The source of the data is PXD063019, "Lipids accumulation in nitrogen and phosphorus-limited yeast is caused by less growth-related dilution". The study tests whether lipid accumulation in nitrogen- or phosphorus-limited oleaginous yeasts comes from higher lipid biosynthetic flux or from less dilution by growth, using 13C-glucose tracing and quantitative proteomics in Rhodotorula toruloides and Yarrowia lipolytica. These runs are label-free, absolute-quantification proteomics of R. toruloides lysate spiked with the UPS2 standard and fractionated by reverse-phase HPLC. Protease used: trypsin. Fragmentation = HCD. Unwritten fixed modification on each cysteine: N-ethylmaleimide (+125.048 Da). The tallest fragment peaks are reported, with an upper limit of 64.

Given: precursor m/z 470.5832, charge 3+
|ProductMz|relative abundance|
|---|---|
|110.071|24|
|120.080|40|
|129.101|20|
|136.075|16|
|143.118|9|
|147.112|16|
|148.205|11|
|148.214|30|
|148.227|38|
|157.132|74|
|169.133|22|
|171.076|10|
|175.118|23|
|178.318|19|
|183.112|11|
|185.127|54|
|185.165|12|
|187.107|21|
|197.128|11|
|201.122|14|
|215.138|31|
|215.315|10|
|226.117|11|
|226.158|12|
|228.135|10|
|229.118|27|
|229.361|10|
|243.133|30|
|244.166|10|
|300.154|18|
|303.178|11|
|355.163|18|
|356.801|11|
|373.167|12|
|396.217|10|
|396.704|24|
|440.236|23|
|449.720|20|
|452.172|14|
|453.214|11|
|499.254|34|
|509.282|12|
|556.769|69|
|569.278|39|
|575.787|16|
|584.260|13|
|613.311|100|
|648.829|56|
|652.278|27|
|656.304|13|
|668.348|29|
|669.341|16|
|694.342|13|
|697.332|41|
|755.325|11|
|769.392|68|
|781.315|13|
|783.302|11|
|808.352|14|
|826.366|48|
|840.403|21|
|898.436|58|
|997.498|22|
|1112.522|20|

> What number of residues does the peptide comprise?
Peptide length = 12 residues.

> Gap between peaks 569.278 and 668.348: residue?
Peak-to-peak difference 99.070; matches valine (V), residue mass 99.068.

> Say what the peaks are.
175.118 = y1 | 303.178 = y2 | 440.236 = y3 | 569.278 = y4 | 668.348 = y5 | 769.392 = y6 | 898.436 = y7 | 449.720 = y7++ | 997.498 = y8 | 499.254 = y8++ | 1112.522 = y9 | 556.769 = y9++ | 613.311 = y10++ | 648.829 = y11++ | 185.127 = b2 | 157.132 = a2 | 183.112 = internal TV-H2O | 201.122 = internal TV | 229.118 = internal LD | 300.154 = internal ALD | 110.071 = imm(H)

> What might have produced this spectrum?
LALDVETVEHQR
Match confidence: high

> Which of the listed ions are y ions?
y1, y2, y3, y4, y5, y6, y7, y8, y9, y10 and y11.

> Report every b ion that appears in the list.
b2.

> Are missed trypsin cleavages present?
None were missed.

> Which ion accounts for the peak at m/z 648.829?
For m/z 648.829, the assignment is y11++: the last 11 residues (ALDVETVEHQR), charge 2+.